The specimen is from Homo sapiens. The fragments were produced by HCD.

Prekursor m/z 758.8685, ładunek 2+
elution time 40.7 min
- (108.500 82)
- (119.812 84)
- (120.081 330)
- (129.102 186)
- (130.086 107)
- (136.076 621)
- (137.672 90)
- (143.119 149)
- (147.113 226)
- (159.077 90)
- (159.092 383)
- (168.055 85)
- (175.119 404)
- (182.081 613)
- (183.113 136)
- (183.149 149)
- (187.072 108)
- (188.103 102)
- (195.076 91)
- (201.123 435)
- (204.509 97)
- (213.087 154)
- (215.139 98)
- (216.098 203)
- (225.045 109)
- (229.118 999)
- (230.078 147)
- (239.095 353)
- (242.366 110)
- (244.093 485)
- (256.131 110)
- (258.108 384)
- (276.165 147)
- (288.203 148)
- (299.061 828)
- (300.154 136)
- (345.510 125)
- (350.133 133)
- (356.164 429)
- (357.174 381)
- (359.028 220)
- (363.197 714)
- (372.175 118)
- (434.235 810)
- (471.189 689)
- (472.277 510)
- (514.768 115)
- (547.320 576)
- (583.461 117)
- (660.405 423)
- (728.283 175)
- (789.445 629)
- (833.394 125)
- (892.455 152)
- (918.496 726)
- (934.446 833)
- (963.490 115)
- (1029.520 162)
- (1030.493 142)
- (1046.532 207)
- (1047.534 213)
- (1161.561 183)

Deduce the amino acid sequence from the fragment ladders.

Given a precursor m/z of 758.8685 and a charge of 2+, the neutral mass equals 1515.722 Da.

For the y series, read from the C-terminus and start from water plus a proton (19.018):
y1 175.119: +156.101 = R
y2 276.165: +101.046 = T
y3 363.197: +87.032 = S
y4 434.235: +71.038 = A
y5 547.320: +113.085 = L/I
y6 660.405: +113.085 = L/I
y7 789.445: +129.040 = E
y8 918.496: +129.051 = E
The last y ion falls 598.23 short of MH+, which corresponds to a gap of unknown composition

b series, N-terminal residue first, counted from a proton (1.007):
b(n) 356.164: +355.157 = a gap of unknown composition
b(n) 471.189: +115.025 = D
b(n) 728.283: +257.094 = perhaps C(+57.02) + P, or E + Q (order unknown)

Joining the ladders at b 471.189 and y 918.496: 128.05 = Q

What the steps support is <gap 355.157>DQEELLASTR; they leave the rest open. L is written for L/I.

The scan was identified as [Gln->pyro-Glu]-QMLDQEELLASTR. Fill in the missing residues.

[Gln->pyro-Glu]-QML accounts for the 355.157 gap (calc. 355.157).
The peptide's calculated mass is 1515.724 Da.

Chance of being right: 0.99
Ions assigned:
175.119,y1
276.165,y2
363.197,y3
434.235,y4
547.320,y5
660.405,y6
789.445,y7
918.496,y8
1046.532,y9
1161.561,y10
356.164,b3
471.189,b4
728.283,b6
1029.520,y9-NH3
514.768,y9-H2O(2+)
357.174,int. LDQ
372.175,int. EEL
1047.534,y9 13C